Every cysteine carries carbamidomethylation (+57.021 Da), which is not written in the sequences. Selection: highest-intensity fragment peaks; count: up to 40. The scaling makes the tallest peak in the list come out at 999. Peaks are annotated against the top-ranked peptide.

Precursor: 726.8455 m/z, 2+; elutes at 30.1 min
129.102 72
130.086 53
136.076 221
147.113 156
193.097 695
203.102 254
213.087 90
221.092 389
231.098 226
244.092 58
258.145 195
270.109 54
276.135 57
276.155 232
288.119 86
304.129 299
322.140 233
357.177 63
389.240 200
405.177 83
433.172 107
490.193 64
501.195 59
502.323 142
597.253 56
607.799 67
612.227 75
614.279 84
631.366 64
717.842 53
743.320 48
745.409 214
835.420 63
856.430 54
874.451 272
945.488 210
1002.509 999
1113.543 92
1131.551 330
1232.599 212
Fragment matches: y1 +K (147.113); y2 +E (276.155); y3 +I (389.240); y4 +L (502.323); y5 +E (631.366); y6 +N (745.409); y7 +E (874.451); y8 +A (945.488); y9 +G (1002.509); y10 +E (1131.551); y11 +T (1232.599); b2 +GY (221.092); b3 +T (322.140); y1-18 (129.102); y1-17 (130.086); y2-18 (258.145); y10-18 (1113.543); y11-18^2+ (607.799); b3-18 (304.129); b4-18 (433.172); b5-18 (490.193); a2 (193.097); precursor-18^2+ (717.842); internal TE-28 (203.102); internal TE-18 (213.087); internal TE (231.098); internal EN (244.092); internal TEG-18 (270.109); internal TEG (288.119); internal NEL (357.177); immonium Y (136.076)
First choice: GYTEGAENELIEK
Match confidence: very strong
Formula: C62H97N15O25
Calculated monoisotopic mass: 1451.6780 Da
Explained intensity: 92%
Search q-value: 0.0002
Measured neutral mass: 1451.676 Da

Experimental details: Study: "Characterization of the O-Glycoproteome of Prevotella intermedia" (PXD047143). Species of origin: Prevotella intermedia ATCC 25611 = DSM 20706. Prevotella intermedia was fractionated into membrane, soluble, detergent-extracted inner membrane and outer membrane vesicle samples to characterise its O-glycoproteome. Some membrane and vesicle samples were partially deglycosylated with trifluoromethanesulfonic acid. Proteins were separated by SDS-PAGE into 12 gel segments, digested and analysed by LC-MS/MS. Cleaved with trypsin. Instrument of acquisition: Orbitrap Fusion Lumos.